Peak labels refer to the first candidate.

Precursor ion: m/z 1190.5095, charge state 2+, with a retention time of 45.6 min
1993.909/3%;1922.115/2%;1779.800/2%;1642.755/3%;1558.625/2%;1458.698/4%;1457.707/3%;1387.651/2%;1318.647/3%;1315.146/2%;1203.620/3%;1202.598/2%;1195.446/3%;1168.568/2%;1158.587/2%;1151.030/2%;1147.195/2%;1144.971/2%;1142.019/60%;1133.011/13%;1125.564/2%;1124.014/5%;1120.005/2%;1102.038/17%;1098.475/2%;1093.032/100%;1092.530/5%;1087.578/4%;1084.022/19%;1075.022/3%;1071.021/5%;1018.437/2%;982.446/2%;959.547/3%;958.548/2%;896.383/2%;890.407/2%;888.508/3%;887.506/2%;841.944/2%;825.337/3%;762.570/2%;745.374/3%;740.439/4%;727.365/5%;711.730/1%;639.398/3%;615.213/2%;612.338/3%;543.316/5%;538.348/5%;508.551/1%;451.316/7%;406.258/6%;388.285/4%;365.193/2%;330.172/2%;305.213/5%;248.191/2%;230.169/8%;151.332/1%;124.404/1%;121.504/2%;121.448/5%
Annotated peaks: {"y1": 451.316, "y2": 538.348, "y3": 639.398, "y4": 740.439, "y5": 887.506, "y6": 958.548, "y7": 1087.578, "y8": 1202.598, "b1": 406.258, "b2": 543.316, "b4": 825.337, "b5": 896.383, "b9++": 711.730, "y11-H3PO4": 1457.707, "b3-H3PO4": 612.338, "b4-H3PO4": 727.365, "b8-H3PO4": 1195.446, "tag ion": 305.213, "y11-H3PO4 isotope": 1458.698}
Rank 1: (tmtpro)-THS(ph)DAS(ph)DDEAFTTSK(tmtpro) (99%)
Modifications: a TMTpro tag on the N-terminus, phosphorylation on S3, phosphorylation on S6 and a TMTpro tag on K15 | Theoretical neutral mass: 2379.0166 Da | Mass error: -5.1 ppm | Backbone bonds with an ion: 12 of 14 | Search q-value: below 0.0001 | Order taken from the database: S3-D4, S6-D7

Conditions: The study's record names Homo sapiens and Bos taurus. Experimental condition: strain: Expi293; material: cell line tryptic peptides; treatment: pooled quench conditions; extract: phosphopeptide enriched (Zr IMAC); pooled channels: Tris, hydroxylamine, methylamine quench. Proteolysis was carried out with trypsin. These are HCD spectra acquired on Orbitrap Ascend.